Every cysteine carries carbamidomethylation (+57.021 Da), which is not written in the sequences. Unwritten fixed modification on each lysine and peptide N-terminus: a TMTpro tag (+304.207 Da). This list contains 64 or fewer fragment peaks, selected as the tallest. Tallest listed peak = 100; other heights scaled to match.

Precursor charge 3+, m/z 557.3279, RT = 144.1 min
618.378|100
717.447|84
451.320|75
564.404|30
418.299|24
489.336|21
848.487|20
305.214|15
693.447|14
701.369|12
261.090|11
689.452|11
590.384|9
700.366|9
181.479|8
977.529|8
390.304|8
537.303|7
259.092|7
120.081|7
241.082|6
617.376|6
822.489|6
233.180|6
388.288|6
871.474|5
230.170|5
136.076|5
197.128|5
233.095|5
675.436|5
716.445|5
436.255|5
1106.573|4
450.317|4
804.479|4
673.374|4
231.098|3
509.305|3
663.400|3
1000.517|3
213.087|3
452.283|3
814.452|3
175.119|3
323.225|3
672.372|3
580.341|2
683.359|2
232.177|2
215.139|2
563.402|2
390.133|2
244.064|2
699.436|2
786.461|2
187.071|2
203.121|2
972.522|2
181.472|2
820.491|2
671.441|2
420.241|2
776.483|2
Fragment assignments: 451.320 (y1) | 564.404 (y2) | 693.447 (y3) | 822.489 (y4) | 418.299 (b1) | 489.336 (b2) | 618.378 (b3) | 717.447 (b4) | 848.487 (b5) | 977.529 (b6) | 1106.573 (b7) | 675.436 (y3-H2O) | 804.479 (y4-H2O) | 699.436 (b4-H2O) | 390.304 (a1) | 590.384 (a3) | 689.452 (a4) | 820.491 (a5) | 231.098 (internal EE-CO) | 233.095 (internal ME-CO) | 241.082 (internal EE-H2O) | 259.092 (internal EE) | 261.090 (internal ME) | 390.133 (internal MEE) | 305.214 (whole tag)
Assignment: IAEVMEELK
Confidence in the match: high
Mods: only the fixed ones | Calculated mass: 1668.9617 Da | Precursor mass error: +0.1 ppm | Intensity explained: 76% | Cleavages seen: 8 of 8 | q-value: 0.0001

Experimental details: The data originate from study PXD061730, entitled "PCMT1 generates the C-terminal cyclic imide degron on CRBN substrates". The study covers Homo sapiens and Mus musculus. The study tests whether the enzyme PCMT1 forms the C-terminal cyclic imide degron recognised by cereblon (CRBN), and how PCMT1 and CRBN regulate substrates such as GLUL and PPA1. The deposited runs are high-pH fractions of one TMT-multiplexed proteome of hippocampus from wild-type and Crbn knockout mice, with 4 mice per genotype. Conditions of this sample: run type: fraction series; material: hippocampus; tmt channels: wild type and Crbn knockout mice (4 each); fraction: 7. The proteins were cleaved with trypsin. Precursors were fragmented using HCD; instrument: Orbitrap Eclipse.